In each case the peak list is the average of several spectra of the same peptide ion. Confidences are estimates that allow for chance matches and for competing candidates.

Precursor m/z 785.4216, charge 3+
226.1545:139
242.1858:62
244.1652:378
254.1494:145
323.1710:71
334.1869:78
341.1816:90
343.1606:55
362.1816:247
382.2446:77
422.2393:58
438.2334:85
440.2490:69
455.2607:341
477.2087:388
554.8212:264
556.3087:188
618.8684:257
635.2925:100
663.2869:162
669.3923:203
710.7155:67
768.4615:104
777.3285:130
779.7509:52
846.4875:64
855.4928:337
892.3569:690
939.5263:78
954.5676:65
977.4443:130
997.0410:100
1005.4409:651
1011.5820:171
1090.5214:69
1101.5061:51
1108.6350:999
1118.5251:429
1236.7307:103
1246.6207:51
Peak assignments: 244.1652 is y2 | 455.2607 is y4 | 556.3087 is y5 | 669.3923 is y6 | 768.4615 is y7 | 855.4928 is y8 | 954.5676 is y9 | 1011.5820 is y10 | 1108.6350 is y11 | 554.8212 is y11^2+ | 1236.7307 is y12 | 618.8684 is y12^2+ | 846.4875 is y16^2+ | 939.5263 is y17^2+ | 997.0410 is y18^2+ | 710.7155 is y19^3+ | 362.1816 is b3 | 477.2087 is b4 | 663.2869 is b5 | 777.3285 is b6 | 892.3569 is b7 | 1005.4409 is b8 | 1118.5251 is b9 | 1246.6207 is b10 | 226.1545 is y2-H2O | 341.1816 is y3-NH3 | 438.2334 is y4-NH3 | 1101.5061 is b9-NH3 | 334.1869 is a3 | 635.2925 is a5 | 977.4443 is a8 | 1090.5214 is a9 | 779.7509 is prec-NH3^3+ | 242.1858 is internal IK | 254.1494 is internal PGV | 343.1606 is internal NDL | 382.2446 is internal KPGV | 440.2490 is internal PGVSV
Putative IDs:
1. Q(-17.03)IHDWNDLIKPGVSVITPNPK | very strong
Modified residues: cyclisation to pyroglutamate on Q1
Chemical formula: C108H168N28O31
Calculated monoisotopic mass: 2353.2430 Da
Share of listed intensity explained: 98%
Protein's organism: Escherichia coli

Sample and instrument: Derived from Escherichia coli. Acquired with HCD fragmentation.